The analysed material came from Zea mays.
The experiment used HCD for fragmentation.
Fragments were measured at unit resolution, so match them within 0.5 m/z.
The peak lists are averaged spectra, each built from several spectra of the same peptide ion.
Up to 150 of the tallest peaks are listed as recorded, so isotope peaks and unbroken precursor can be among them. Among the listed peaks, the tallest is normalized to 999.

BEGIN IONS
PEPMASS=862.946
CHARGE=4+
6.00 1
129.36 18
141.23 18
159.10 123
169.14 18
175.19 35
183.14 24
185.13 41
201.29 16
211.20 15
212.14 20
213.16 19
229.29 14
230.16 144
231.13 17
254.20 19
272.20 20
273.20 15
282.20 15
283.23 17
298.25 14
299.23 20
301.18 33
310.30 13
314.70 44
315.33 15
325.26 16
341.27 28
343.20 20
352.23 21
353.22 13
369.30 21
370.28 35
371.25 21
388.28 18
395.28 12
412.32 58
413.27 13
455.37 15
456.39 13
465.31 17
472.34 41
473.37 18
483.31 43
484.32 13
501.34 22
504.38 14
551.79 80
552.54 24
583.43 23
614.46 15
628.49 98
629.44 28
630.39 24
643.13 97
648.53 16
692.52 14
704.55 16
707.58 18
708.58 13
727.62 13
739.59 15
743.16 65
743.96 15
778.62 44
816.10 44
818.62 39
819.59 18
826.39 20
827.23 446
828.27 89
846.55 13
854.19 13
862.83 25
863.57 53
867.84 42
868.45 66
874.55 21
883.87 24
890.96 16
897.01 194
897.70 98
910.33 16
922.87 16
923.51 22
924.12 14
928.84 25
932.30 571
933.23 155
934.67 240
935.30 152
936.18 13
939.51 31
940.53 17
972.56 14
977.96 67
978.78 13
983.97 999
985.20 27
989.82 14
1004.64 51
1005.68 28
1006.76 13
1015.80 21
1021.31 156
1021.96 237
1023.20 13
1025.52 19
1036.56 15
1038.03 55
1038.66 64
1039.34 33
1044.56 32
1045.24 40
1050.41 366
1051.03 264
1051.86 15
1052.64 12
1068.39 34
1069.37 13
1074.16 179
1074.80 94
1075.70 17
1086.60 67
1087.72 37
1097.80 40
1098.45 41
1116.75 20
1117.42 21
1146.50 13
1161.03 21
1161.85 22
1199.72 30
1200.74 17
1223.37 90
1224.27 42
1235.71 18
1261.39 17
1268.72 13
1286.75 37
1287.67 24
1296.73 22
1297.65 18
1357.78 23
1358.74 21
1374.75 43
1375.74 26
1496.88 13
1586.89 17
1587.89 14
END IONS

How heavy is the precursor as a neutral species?
3447.755 Da. Working: subtract the proton mass 1.00728 from the m/z, then multiply by 4.

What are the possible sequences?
{"TGAASLFLSRPGSEPDPLPAAEGSLFHDRPTVR": 0.99}

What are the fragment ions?
175.19 (y1) | 472.34 (y4) | 628.49 (y5) | 314.70 (y5^2) | 643.13 (y11^2) | 778.62 (y14^2) | 827.23 (y15^2) | 932.30 (y17^2) | 1038.03 (y19^2) | 1223.37 (y23^2) | 934.67 (y26^3) | 983.97 (y27^3) | 1021.31 (y28^3) | 1050.41 (y29^3) | 159.10 (b2) | 230.16 (b3) | 301.18 (b4) | 501.34 (b6) | 1004.64 (b10) | 551.79 (b11^2) | 1374.75 (b14) | 370.28 (b5-18) | 483.31 (b6-18) | 1357.78 (b14-17) | 897.01 (y25^3 or b27-18^3) | 1074.16 (y30^3 or b22-18^2) | 484.32 (b6-18 13C) | 629.44 (y5 13C) | 1005.68 (b10 13C) | 1358.74 (b14-17 13C) | 1375.74 (b14 13C)

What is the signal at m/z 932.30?
m/z 932.30 corresponds to y17^2, i.e. the last 17 residues (PLPAAEGSLFHDRPTVR), charge 2+.

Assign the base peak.
Assignment for m/z 983.97: y27^3, i.e. the last 27 residues (FLSRPGSEPDPLPAAEGSLFHDRPTVR), charge 3+.